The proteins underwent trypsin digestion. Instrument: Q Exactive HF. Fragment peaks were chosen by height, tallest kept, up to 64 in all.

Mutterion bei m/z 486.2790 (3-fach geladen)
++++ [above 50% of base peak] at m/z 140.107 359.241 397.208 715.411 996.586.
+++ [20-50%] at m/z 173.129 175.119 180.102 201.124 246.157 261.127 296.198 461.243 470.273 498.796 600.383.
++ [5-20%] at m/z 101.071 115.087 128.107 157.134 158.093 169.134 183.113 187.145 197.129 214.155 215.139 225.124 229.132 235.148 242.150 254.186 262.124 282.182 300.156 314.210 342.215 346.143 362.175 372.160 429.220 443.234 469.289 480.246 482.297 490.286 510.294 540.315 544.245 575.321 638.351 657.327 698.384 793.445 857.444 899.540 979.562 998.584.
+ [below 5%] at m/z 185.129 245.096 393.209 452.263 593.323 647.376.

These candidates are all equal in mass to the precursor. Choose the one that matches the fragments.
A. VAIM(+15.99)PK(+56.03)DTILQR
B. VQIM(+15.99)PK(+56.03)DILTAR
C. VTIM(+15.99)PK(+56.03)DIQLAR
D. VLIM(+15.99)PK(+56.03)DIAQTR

C

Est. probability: 0.90
Peak assignments: 175.119 -> y1; 246.157 -> y2; 359.241 -> y3; 600.383 -> y5; 715.411 -> y6; 899.540 -> y7; 996.586 -> y8; 498.796 -> y8(2+); 201.124 -> b2; 314.210 -> b3; 461.243 -> b4; 857.444 -> b7; 158.093 -> y1-NH3; 229.132 -> y2-NH3; 342.215 -> y3-NH3; 469.289 -> y4-H2O; 470.273 -> y4-NH3; 698.384 -> y6-NH3; 979.562 -> y8-NH3; 490.286 -> y8-NH3(2+); 183.113 -> b2-H2O; 296.198 -> b3-H2O; 443.234 -> b4-H2O; 793.445 -> b7-CH4SO; 173.129 -> a2; 157.134 -> internal-LA-CO; 185.129 -> internal-LA; 187.145 -> internal-TI-CO; 197.129 -> internal-TI-H2O; 214.155 -> internal-IQ-CO; 215.139 -> internal-TI; 242.150 -> internal-IQ; 245.096 -> internal-M(+15.99)P; 254.186 -> internal-PK(+56.03)-CO; 261.127 -> internal-IM(+15.99); 282.182 -> internal-PK(+56.03); 300.156 -> internal-K(+56.03)D; 362.175 -> internal-TIM(+15.99); 397.208 -> internal-PK(+56.03)D; 429.220 -> internal-M(+15.99)PK(+56.03); 510.294 -> internal-PK(+56.03)DI; 544.245 -> internal-M(+15.99)PK(+56.03)D; 638.351 -> internal-PK(+56.03)DIQ; 101.071 -> immonium Q